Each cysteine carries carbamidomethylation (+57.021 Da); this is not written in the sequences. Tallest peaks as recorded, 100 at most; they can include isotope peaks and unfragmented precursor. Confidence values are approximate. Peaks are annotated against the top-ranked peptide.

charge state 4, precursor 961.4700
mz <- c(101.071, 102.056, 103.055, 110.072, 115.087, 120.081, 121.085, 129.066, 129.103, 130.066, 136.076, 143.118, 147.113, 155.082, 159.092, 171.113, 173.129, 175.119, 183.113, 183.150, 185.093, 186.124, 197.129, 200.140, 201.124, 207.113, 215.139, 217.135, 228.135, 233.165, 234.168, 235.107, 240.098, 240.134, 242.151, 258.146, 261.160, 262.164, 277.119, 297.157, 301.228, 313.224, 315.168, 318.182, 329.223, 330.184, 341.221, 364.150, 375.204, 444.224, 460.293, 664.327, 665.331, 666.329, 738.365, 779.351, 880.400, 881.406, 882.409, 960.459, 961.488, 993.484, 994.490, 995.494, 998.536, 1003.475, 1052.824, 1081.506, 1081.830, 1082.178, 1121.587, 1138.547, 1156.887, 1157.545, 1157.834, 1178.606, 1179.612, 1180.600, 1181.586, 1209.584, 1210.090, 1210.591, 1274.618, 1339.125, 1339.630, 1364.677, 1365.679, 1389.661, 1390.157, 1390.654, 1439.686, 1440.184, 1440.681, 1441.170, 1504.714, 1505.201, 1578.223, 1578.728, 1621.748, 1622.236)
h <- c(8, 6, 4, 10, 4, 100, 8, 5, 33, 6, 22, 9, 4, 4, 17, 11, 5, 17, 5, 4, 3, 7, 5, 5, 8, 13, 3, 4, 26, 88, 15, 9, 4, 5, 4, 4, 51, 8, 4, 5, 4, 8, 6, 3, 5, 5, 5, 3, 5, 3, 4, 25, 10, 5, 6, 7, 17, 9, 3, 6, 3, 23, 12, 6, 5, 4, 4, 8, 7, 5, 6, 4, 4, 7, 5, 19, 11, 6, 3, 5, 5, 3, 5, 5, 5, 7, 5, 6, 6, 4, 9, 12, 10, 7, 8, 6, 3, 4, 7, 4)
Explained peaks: y1 (175.119), y5 (664.327), y6 (779.351), y7 (880.400), y8 (993.484), y9 (1121.587), y10 (1178.606), y11 (1364.677), y19++ (1209.584), y23++ (1439.686), y29+++ (1156.887), b2 (261.160), y12-NH3++ (738.365), y18-NH3++ (1157.545), a2 (233.165), internal IG-CO (143.118), internal IG (171.113), internal LS-CO (173.129), internal LS-H2O (183.113), internal GK (186.124), internal LT-H2O (197.129), internal LS (201.124), internal SF-CO (207.113), internal LT (215.139), internal IGG (228.135), internal SF (235.107), internal GLS-H2O (240.134), internal GLS (258.146), internal FE (277.119), internal GGLS (315.168), internal FIG (318.182), internal VVM (330.184), internal IGGL (341.221), internal SFE (364.150), internal FIGG (375.204), imm. Q (101.071), imm. E (102.056), imm. F (120.081), imm. Y (136.076), imm. W (159.092), imm. F M+1 (121.085), a2 M+1 (234.168), b2 M+1 (262.164), y5 M+1 (665.331), y5 M+2 (666.329), y7 M+1 (881.406), y7 M+2 (882.409), y8 M+1 (994.490), y8 M+2 (995.494), y10 M+1 (1179.612), y19++ M+1 (1210.090), y19++ M+2 (1210.591), y11 M+1 (1365.679), y23++ M+1 (1440.184), y23++ M+2 (1440.681)
Sequences that fit:
1. LFIGGLSFETTEESLRNYYEQWGKLTDCVVMR with an M+1 precursor	90%
PTMs: only the fixed ones | Calculated monoisotopic mass: 3840.8491 Da | Bonds covered: 12 of 31 | Stretches of unproven order: L1-F2, G4-E9, T10-E13, S14-Q21, C28-M31

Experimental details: Biological source: Homo sapiens. The sample: material: peripheral blood mononuclear cells; treatment: untreated control; extract: nuclear proteins; method: Q Exactive LC-MS/MS. Enzyme used for proteolysis: trypsin. Fragmentation = HCD.